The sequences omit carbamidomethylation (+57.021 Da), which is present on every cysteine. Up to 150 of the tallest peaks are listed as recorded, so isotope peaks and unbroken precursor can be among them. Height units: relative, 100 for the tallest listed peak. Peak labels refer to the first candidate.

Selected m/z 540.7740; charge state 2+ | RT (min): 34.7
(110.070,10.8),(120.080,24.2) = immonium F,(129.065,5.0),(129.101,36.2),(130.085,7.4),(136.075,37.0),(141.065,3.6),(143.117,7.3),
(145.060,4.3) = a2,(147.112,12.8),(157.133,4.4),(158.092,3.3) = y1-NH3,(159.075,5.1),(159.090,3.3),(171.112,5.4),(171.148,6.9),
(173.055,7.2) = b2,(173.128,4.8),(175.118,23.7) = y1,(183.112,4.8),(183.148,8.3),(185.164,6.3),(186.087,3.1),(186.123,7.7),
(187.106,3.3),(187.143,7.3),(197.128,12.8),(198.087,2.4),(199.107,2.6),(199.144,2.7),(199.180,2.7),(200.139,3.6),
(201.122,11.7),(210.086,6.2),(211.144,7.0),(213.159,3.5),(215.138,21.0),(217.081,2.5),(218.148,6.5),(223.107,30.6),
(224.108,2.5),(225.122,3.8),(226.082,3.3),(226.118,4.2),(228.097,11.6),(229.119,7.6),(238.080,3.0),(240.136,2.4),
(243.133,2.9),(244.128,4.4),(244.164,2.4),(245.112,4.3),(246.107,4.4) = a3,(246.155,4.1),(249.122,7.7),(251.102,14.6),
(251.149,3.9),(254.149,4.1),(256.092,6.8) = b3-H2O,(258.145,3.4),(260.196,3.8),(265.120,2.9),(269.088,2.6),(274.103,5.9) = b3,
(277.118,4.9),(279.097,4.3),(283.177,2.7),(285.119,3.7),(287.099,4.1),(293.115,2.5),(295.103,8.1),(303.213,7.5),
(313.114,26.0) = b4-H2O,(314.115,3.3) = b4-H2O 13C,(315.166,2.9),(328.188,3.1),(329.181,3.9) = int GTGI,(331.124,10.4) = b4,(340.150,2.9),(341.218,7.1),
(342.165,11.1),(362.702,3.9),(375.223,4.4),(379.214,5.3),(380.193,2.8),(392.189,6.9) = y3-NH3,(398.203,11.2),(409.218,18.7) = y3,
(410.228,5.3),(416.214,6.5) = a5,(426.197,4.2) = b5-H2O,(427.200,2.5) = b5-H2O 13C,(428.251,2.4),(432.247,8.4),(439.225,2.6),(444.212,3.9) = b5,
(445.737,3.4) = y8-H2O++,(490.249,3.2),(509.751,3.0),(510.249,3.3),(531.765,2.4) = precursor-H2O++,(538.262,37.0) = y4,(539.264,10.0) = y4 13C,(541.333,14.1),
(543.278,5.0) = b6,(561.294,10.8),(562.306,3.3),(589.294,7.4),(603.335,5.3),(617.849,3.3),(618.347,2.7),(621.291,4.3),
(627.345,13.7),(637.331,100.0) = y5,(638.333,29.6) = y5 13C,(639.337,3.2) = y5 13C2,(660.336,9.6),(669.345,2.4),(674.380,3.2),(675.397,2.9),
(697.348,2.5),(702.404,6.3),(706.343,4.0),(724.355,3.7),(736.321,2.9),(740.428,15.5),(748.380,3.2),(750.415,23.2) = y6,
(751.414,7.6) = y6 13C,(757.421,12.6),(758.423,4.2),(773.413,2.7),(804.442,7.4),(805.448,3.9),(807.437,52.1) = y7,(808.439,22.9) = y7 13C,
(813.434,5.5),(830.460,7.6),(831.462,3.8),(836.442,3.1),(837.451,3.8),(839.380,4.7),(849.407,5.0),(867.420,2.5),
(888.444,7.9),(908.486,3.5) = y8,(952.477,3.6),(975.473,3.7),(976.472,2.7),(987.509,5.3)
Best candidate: DGTGIVEFSR, 90%
Calculated monoisotopic mass: 1079.5247 Da; Backbone bonds with an ion: 7 of 9; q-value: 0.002; Order not shown by the fragments: D1-G2, F8-S9

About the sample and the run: The proteins had been digested by trypsin. The instrument was Orbitrap Fusion Lumos.